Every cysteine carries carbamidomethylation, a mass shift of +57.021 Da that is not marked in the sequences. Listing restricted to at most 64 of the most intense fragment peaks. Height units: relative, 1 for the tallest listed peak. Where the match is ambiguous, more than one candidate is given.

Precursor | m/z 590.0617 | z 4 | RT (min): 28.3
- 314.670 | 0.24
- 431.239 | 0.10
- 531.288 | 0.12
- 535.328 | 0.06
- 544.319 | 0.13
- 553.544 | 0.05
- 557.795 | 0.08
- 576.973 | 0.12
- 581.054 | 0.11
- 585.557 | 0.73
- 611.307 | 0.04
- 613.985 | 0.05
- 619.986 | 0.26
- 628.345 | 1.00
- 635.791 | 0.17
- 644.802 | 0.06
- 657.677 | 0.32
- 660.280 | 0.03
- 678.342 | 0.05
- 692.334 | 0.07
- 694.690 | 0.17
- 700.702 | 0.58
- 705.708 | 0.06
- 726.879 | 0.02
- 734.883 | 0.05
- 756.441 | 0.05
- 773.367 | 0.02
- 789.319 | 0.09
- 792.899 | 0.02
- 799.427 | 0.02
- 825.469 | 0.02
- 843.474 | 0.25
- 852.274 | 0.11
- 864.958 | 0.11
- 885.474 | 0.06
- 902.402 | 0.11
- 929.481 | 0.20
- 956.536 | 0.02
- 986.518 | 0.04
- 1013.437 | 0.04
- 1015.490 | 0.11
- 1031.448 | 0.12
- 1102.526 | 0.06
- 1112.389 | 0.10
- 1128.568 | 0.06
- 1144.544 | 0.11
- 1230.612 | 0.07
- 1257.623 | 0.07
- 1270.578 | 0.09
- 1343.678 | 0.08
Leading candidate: EKEIEMQREDLLSKPENIR
Posterior probability: 99%
Alternative assignments: none
Molecular formula: C99H169N29O35S | Calculated monoisotopic mass: 2356.2057 Da | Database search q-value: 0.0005 | Neutral mass: 2356.218 Da | Residues whose order the peaks leave open: E1-K2, Q7-D10, E16-R19
Peaks accounted for: 531.288 y4, 628.345 y5, 314.670 y5^2+, 756.441 y6, 843.474 y7, 956.536 y8, 535.328 y9^2+, 799.427 y13^2+, 864.958 y14^2+, 576.973 y14^3+, 929.481 y15^2+, 619.986 y15^3+, 657.677 y16^3+, 700.702 y17^3+, 644.802 b10^2+, 825.469 y7-H2O, 611.307 b5-H2O, 1270.578 b10-H2O, 635.791 b10-H2O^2+, 692.334 b11-H2O^2+, 585.557 precursor-H2O^4+

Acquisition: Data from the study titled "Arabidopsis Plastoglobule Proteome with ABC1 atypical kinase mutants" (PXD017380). Source species: Arabidopsis thaliana. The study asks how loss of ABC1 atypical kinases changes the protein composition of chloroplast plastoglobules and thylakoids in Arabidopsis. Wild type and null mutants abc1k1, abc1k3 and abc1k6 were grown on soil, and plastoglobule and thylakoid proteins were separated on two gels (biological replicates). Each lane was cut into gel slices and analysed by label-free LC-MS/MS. Recorded for this sample: strain: Col-0; time: 2.5 weeks growth; medium: soil, 16 hour photoperiod. Protease: trypsin. Recorded on Q Exactive.